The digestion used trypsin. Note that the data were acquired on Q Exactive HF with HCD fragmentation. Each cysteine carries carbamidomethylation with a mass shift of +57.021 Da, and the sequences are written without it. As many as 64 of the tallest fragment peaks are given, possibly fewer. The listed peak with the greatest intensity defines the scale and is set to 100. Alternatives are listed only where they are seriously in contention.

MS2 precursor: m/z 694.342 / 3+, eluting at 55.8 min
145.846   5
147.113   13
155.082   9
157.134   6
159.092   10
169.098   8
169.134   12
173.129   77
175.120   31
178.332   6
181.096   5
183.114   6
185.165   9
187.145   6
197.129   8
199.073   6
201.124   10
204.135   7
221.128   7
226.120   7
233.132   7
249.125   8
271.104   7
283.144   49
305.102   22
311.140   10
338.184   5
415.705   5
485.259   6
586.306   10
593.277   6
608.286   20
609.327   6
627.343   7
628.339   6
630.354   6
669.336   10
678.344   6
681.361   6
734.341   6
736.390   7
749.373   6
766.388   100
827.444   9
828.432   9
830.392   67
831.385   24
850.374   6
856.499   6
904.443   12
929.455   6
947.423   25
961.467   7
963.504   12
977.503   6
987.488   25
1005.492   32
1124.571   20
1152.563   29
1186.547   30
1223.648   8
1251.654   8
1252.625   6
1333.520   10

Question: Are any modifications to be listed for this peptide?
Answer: Yes. To report: oxidation on M12.

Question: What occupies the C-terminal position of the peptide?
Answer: The residue is arginine (R).

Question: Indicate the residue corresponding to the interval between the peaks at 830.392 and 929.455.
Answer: Difference 99.063, in line with valine (V) (residue mass 99.068).

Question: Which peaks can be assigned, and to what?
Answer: y1 175.12, a2 185.17, y2 338.18, y6(2+) 415.71, y3 485.26, y4 586.31, b5-H2O 609.33, b5 627.34, y5-CH4SO 669.34, y6-CH4SO 766.39, y6 830.39, b7 904.44, y7 929.46, b8-H2O 987.49, b8 1005.49, a9 1124.57, b9 1152.56, a10 1223.65, b10 1251.65

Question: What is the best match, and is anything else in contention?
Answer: VLREEYNTFVPM(ox)TFYR
ID confidence: high, 99%

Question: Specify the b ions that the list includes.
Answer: b5, b7, b8, b9 and b10.

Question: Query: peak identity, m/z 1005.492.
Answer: At m/z 1005.492: b8, corresponding to the first 8 residues (VLREEYNT), charge 1+.

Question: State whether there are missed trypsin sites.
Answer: Missed after R3; count 1.